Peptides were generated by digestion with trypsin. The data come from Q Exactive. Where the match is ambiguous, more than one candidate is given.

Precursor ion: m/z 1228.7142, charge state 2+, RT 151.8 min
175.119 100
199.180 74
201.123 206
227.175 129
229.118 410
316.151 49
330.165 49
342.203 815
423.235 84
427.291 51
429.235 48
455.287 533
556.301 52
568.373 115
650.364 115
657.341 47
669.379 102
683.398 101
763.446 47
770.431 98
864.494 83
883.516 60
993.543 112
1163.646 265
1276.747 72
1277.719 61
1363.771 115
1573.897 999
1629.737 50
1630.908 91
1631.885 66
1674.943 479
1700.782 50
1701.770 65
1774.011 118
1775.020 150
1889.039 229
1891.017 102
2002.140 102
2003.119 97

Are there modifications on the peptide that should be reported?
No, none.

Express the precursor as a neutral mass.
2455.414 Da, from (m/z − 1.00728) × 2.

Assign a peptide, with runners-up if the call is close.
DILLLDVTPLSLGIETLGGIFTR
P(correct): 0.99

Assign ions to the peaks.
y1+ 175.12, int. IL-CO 199.18, a2+ 201.12, int. IL 227.18, b2+ 229.12, int. DVT 316.15, b3+ 342.20, y3+ 423.24, a4+ 427.29, int. LDVT 429.24, b4+ 455.29, b5+ 568.37, y6+ 650.36, b6+ 683.40, y7+ 763.45, y8+ 864.49, b8+ 883.52, y9+ 993.54, y11+ 1163.65, y13+ 1363.77, y15+ 1573.90, y16+ 1674.94, y17+ 1774.01, y17+ iso1 1775.02, y18+ 1889.04, y19+ 2002.14

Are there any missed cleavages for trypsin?
No missed cleavages.

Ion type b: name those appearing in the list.
b2, b3, b4, b5, b6 and b8.